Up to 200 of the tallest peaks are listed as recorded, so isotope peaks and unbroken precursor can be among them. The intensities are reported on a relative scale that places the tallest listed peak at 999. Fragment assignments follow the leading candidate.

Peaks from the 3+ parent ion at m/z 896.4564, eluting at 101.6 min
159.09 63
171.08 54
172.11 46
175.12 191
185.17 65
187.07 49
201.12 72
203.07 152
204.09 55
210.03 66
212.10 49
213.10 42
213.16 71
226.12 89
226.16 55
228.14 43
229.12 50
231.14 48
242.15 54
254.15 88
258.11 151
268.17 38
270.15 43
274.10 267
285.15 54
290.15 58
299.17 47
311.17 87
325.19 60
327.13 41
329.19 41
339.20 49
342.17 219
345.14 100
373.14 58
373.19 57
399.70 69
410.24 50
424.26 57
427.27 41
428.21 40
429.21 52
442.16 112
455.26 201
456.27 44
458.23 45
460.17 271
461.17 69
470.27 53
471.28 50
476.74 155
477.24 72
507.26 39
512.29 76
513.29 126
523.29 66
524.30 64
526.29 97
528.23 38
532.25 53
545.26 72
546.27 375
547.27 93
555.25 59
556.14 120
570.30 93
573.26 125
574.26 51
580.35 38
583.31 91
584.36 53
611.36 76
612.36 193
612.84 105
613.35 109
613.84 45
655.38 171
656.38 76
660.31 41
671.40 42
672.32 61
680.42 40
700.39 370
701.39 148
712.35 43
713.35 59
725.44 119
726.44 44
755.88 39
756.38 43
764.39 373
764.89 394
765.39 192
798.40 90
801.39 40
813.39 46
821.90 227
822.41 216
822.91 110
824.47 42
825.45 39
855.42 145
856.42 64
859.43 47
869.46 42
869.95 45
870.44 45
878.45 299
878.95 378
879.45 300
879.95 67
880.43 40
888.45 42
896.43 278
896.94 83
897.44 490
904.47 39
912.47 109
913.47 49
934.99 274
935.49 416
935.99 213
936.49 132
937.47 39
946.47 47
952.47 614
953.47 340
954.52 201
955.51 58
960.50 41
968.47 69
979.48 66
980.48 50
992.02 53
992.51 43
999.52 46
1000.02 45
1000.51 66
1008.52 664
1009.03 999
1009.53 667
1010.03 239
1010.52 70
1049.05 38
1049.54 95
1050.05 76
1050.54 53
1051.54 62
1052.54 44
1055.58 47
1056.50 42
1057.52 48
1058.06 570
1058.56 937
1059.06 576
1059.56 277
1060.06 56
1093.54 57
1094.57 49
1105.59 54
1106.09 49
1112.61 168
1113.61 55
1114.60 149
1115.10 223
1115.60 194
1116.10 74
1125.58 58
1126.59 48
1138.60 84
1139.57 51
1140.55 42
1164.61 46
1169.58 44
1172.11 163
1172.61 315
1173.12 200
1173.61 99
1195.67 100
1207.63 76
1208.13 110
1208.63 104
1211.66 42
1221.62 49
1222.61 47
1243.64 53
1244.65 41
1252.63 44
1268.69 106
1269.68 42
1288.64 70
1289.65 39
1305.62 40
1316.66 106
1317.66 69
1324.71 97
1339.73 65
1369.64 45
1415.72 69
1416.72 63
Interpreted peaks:
  175.12 y1
  700.39 y6
  912.47 y8
  612.84 y11²⁺
  764.39 y14²⁺
  821.90 y15²⁺
  878.45 y16²⁺
  934.99 y17²⁺
  1008.52 y18²⁺
  1058.06 y19²⁺
  1114.60 y20²⁺
  1172.11 y21²⁺
  1207.63 y22²⁺
  203.07 b2
  274.10 b3
  345.14 b4
  460.17 b5
  573.26 b6
  672.32 b7
  888.45 b17²⁺
  798.40 y7-NH3
  399.70 y7-NH3²⁺
  1051.54 y9-NH3
  755.88 y14-NH3²⁺
  813.39 y15-NH3²⁺
  999.52 y18-H2O²⁺
  1049.05 y19-H2O²⁺
  1049.54 y19-NH3²⁺
  1105.59 y20-H2O²⁺
  327.13 b4-H2O
  442.16 b5-H2O
  555.25 b6-H2O
  545.26 a6
  258.11 internal DAA
  373.14 internal DAAD
  461.17 b5 iso1
  574.26 b6 iso1
  701.39 y6 iso1
  756.38 y14-NH3²⁺ iso1
  764.89 y14²⁺ iso1
  765.39 y14²⁺ iso2
  822.41 y15²⁺ iso1
  822.91 y15²⁺ iso2
  878.95 y16²⁺ iso1
  879.45 y16²⁺ iso2
  879.95 y16²⁺ iso3
  913.47 y8 iso1
  935.49 y17²⁺ iso1
  935.99 y17²⁺ iso2
  936.49 y17²⁺ iso3
  1000.02 y18-H2O²⁺ iso1
  1000.51 y18-H2O²⁺ iso2
  1009.03 y18²⁺ iso1
  1009.53 y18²⁺ iso2
  1010.03 y18²⁺ iso3
  1050.05 y19-NH3²⁺ iso1
  1052.54 y9-NH3 iso1
  1058.56 y19²⁺ iso1
  1059.06 y19²⁺ iso2
  1059.56 y19²⁺ iso3
  1106.09 y20-H2O²⁺ iso1
  1115.10 y20²⁺ iso1
  1115.60 y20²⁺ iso2
  1116.10 y20²⁺ iso3
  1172.61 y21²⁺ iso1
  1173.12 y21²⁺ iso2
  1173.61 y21²⁺ iso3
  1208.13 y22²⁺ iso1
  1208.63 y22²⁺ iso2
Match: SDAADIVFLIDSSEGVRPDGFAHIR 0.99
Mods: none | Calculated mass: 2686.3351 Da | Error: +4.6 ppm | Intensity explained: 57% | Protein: Collagen alpha-3(VI) chain (COL6A3, P12111) | Location: 1432-1456 | Protein's organism: Homo sapiens | Order not shown by the fragments: S1-D2, S12-E14, G15-R17, P18-D19, G20-I24

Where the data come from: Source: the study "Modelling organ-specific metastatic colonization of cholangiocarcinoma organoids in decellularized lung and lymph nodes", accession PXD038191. The sample was prepared from Homo sapiens. Experimental condition: material: decellularized lung tissue. The digesting enzyme was trypsin. Instrument: Orbitrap Fusion Lumos, HCD.